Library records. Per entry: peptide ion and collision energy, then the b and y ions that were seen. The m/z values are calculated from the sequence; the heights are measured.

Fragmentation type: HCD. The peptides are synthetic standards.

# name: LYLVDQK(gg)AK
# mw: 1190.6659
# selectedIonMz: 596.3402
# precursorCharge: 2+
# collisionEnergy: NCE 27
idx;mz;Relative intensity;Annotation
1;147.1128;3;y1
2;218.1499;4;y2
3;277.1547;75;b2
4;390.2387;26;b3
5;401.7245;2;y6^2+
6;458.2665;19;y7^2+
7;460.2878;7;y3
8;489.3072;3;b4
9;539.7982;14;y8^2+
10;588.3464;14;y4
11;604.3341;2;b5
12;703.3734;64;y5
13;802.4418;78;y6
14;915.5258;100;y7
15;974.5306;1;b7
16;1045.5676;2;b8
17;1078.5891;12;y8

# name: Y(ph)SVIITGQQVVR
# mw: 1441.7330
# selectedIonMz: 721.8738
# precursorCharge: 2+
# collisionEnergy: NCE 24
idx;mz;Relative intensity;Annotation
1;175.1190;6;y1
2;274.1874;5;y2
3;331.0690;6;b2
4;373.2558;3;y3
5;430.1374;32;b3
6;450.7667;3;y8^2+
7;501.3144;4;y4
8;507.3087;5;y9^2+
9;543.2214;44;b4
10;556.8430;4;y10^2+
11;629.3729;4;y5
12;656.3055;19;b5
13;686.3944;35;y6
14;757.3532;5;b6
15;787.4421;100;y7
16;900.5261;93;y8
17;942.4332;1;b8
18;1013.6102;44;y9
19;1112.6786;2;y10
20;1268.6287;1;b11

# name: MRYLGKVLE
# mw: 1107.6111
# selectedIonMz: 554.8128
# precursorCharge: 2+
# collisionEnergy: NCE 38
idx;mz;Relative intensity;Annotation
1;148.0604;18;y1
2;261.1445;30;y2
3;288.1489;10;b2
4;375.2100;6;b6^2+
5;411.2420;8;y7^2+
6;424.7442;29;b7^2+
7;451.2122;5;b3
8;481.2862;10;b8^2+
9;564.2963;12;b4
10;621.3177;37;b5
11;749.4127;100;b6
12;821.4767;18;y7
13;848.4811;22;b7

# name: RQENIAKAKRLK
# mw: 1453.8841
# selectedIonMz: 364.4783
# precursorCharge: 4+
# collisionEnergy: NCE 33
idx;mz;Relative intensity;Annotation
1;147.1128;8;y1
2;285.1670;67;b2
3;308.2187;10;y5^2+
4;372.2661;24;y6^2+
5;407.7847;45;y7^2+
6;414.2096;41;b3
7;416.2980;17;y3
8;464.3268;8;y8^2+
9;521.3482;8;y9^2+
10;528.2525;63;b4
11;544.3929;36;y4
12;615.4301;100;y5
13;743.5250;19;y6
14;814.5621;13;y7

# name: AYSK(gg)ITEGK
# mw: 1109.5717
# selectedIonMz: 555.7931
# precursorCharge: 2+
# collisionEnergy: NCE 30
idx;mz;Relative intensity;Annotation
1;147.1128;14;y1
2;204.1343;34;y2
3;235.1077;32;b2
4;322.1397;3;b3
5;333.1768;12;y3
6;434.2245;34;y4
7;438.7429;29;y7^2+
8;520.2745;27;y8^2+
9;547.3086;43;y5
10;564.2776;3;b4
11;789.4465;20;y6
12;876.4785;100;y7
13;907.4520;3;b7
14;1039.5419;4;y8

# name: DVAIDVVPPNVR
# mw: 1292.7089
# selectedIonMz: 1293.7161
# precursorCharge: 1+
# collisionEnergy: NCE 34
idx;mz;Relative intensity;Annotation
1;175.1190;21;y1
2;215.1026;4;b2
3;274.1874;6;y2
4;286.1397;9;b3
5;399.2238;6;b4
6;485.2831;4;y4
7;514.2507;15;b5
8;582.3358;58;y5
9;613.3192;15;b6
10;681.4042;10;y6
11;712.3876;4;b7
12;780.4727;100;y7
13;895.4996;6;y8
14;1079.6207;2;y10
15;1178.6892;35;y11

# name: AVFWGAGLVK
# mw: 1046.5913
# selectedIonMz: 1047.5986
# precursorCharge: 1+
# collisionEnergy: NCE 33
idx;mz;Relative intensity;Annotation
1;147.1128;19;y1
2;171.1128;20;b2
3;246.1812;28;y2
4;318.1812;52;b3
5;359.2653;12;y3
6;416.2867;72;y4
7;487.3239;42;y5
8;504.2605;13;b4
9;544.3453;100;y6
10;561.2820;32;b5
11;632.3191;32;b6
12;689.3406;65;b7
13;730.4246;64;y7
14;802.4246;37;b8
15;877.4930;41;y8
16;901.4930;8;b9

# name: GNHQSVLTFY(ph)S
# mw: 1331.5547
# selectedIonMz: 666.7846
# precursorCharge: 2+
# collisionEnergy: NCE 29
idx;mz;Relative intensity;Annotation
1;309.1306;9;b3
2;349.0795;82;y2
3;437.1891;14;b4
4;496.1479;100;y3
5;524.2212;8;b5
6;597.1956;49;y4
7;623.2896;50;b6
8;710.2797;14;y5
9;736.3737;74;b7
10;837.4213;46;b8
11;984.4897;62;b9

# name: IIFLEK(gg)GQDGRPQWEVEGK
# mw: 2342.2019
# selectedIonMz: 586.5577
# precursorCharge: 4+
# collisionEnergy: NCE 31
idx;mz;Relative intensity;Annotation
1;147.1128;7;y1
2;204.1343;29;y2
3;227.1754;44;b2
4;333.1768;10;y3
5;374.2438;9;b3
6;432.2453;7;y4
7;576.6202;12;y14^3+
8;593.3042;43;y10^2+
9;619.6344;15;y15^3+
10;650.8177;27;y11^2+
11;657.3290;41;y16^3+
12;706.3519;100;y17^3+
13;714.8469;11;y12^2+
14;743.3577;100;y13^2+
15;744.0466;11;y18^3+
16;747.3672;5;y6
17;864.4266;49;y14^2+
18;928.9479;71;y15^2+
19;972.4785;7;y8
20;985.4899;30;y16^2+
21;1185.6011;5;y10